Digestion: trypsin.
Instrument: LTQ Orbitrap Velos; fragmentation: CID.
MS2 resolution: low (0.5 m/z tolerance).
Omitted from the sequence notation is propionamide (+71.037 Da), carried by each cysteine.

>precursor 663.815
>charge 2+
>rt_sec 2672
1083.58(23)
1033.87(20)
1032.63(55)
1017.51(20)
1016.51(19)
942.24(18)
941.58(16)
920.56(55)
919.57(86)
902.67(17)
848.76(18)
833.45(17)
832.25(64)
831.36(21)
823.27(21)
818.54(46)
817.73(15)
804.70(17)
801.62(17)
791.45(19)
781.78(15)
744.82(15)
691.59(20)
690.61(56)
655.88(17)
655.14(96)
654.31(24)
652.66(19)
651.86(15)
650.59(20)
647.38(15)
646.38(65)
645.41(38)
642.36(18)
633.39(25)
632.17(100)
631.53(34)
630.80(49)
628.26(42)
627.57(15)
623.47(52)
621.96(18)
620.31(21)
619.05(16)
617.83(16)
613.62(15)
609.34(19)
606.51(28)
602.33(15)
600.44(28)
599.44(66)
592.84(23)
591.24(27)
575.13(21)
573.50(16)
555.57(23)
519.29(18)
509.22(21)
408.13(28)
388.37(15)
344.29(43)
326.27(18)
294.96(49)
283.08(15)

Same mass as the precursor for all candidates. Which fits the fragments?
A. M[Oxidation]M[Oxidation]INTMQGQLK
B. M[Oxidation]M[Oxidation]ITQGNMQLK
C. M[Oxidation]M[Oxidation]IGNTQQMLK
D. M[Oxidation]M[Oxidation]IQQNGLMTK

M[Oxidation]M[Oxidation]ITQGNMQLK (B). The b and y ions that match come to 7 for A, 10 for B, 6 for C and 5 for D.

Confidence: almost certain
Fragment assignments: 388.37 -> y3 +QLK, 519.29 -> y4 +M, 633.39 -> y5 +N, 690.61 -> y6 +G, 818.54 -> y7 +Q, 919.57 -> y8 +T, 1032.63 -> y9 +I, 408.13 -> b3 +M[Oxidation]M[Oxidation]I, 509.22 -> b4 +T, 620.31 -> b5-NH3, 791.45 -> b7-NH3, 609.34 -> a5, 655.14 -> p-H2O++, 691.59 -> y6 M+1, 920.56 -> y8 M+1